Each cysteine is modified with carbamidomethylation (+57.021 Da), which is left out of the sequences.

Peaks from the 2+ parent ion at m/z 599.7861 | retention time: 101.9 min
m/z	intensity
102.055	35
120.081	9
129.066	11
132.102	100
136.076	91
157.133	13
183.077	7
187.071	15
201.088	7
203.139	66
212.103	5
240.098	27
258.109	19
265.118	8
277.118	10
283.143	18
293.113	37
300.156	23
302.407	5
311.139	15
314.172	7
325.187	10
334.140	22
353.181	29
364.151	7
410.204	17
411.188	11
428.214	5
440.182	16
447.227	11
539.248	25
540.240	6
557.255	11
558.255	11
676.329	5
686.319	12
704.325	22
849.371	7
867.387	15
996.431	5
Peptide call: EQLGEFYEAL
Estimated confidence: very strong
Precursor mass error: +1.9 ppm | Matched intensity: 92% | Backbone bonds with an ion: 7 of 9
Peaks accounted for: 102.06 -> a1, 120.08 -> Imm-F, 132.10 -> y1, 136.08 -> Imm-Y, 183.08 -> int EA-H2O, 187.07 -> int GE, 201.09 -> int EA, 203.14 -> y2, 240.10 -> b2-H2O, 258.11 -> b2, 265.12 -> int YE-CO, 277.12 -> int EF, 283.14 -> int FY-CO, 293.11 -> int YE, 300.16 -> int LGE, 311.14 -> int FY, 314.17 -> y3-H2O, 334.14 -> int GEF, 353.18 -> b3-H2O, 364.15 -> int YEA, 410.20 -> b4-H2O, 411.19 -> b4-NH3, 428.21 -> b4, 440.18 -> int EFY, 447.23 -> int LGEF, 539.25 -> b5-H2O, 557.26 -> b5, 676.33 -> a6, 686.32 -> b6-H2O, 704.33 -> b6, 849.37 -> b7-H2O, 867.39 -> b7, 996.43 -> b8

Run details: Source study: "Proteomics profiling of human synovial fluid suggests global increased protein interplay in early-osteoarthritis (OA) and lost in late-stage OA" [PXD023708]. Source organism: Homo sapiens. Sample conditions: material: synovial fluid; clinical group: knee osteoarthritis. Enzyme: trypsin. The instrument in this experiment was Q Exactive HF-X; ions were fragmented by HCD.